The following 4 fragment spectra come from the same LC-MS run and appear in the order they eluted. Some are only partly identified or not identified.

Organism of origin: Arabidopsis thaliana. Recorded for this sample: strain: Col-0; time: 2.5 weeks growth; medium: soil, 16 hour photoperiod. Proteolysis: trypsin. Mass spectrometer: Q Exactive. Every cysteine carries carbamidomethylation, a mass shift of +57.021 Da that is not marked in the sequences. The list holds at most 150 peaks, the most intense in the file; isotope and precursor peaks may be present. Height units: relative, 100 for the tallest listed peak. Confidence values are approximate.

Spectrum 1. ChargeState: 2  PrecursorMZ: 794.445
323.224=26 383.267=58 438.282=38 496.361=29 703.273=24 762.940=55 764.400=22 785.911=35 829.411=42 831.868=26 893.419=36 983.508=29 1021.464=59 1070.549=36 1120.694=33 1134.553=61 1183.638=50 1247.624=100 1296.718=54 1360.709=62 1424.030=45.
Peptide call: VKLLIQNQDEM[+15.9949]IK - fair; or VKLLIQNQDEM[+15.9949]LK - speculative
Fragment assignments for the first candidate:
  829.411 y7-CH4SO+
  893.419 y7+
  1021.464 y8+
  1070.549 y9-CH4SO+
  1134.553 y9+
  1183.638 y10-CH4SO+
  1247.624 y10+
  1296.718 y11-CH4SO+
  1360.709 y11+

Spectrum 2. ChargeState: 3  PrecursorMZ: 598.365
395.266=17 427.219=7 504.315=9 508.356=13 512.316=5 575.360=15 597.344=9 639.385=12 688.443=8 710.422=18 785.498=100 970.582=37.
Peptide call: VAILGAAGGIGQPLALLMK - good
Matched intensity: 78%
Fragment assignments:
  395.266 int(PLAL)
  575.360 y5+
  688.443 y6+
  710.422 b9+
  785.498 y7+
  970.582 y9+

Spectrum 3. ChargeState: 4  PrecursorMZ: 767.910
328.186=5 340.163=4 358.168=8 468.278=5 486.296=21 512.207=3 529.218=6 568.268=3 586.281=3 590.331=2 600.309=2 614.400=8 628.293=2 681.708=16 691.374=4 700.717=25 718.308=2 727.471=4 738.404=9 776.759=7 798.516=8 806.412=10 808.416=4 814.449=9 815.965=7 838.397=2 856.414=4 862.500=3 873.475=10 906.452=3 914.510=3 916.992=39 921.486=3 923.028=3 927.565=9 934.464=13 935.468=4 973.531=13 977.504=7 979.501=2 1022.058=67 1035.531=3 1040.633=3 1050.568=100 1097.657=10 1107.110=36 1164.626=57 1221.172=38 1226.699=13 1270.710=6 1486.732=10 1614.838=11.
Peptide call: NGVEEVLDLGPLSDFEKEGLEALKPELK - firm
Matched intensity: 84%
Fragment assignments:
  328.186 int(VLD)
  468.278 y4-H2O+
  486.296 y4+
  512.207 b5-NH3+
  529.218 b5+
  614.400 y5+
  628.293 b6+
  681.708 y18+++
  700.717 y19+++
  727.471 y6+
  738.404 y20+++
  776.759 y21+++
  798.516 y7+
  814.449 y22+++
  815.965 y14++
  838.397 b8-H2O+
  856.414 b8+
  873.475 y15++
  916.992 y16++
  927.565 y8+
  973.531 y17++
  1022.058 y18++
  1040.633 y9+
  1050.568 y19++
  1097.657 y10+
  1107.110 y20++
  1164.626 y21++
  1221.172 y22++
  1226.699 y11+
  1270.710 y23++

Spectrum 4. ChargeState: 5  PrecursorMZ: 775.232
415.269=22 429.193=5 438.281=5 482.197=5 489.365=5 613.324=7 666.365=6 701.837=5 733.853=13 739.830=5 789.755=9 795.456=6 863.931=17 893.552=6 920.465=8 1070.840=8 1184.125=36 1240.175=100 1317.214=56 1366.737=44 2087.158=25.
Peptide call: VGVAGVM[+15.9949]SHISTGGGASLELLEGKVLPGVIALDEAIPVTV - tentative
Fragment assignments:
  733.853 b17-H2O++
  863.931 b19++
  920.465 b20++
  1240.175 b26++
  1317.214 b28++
  1366.737 b29++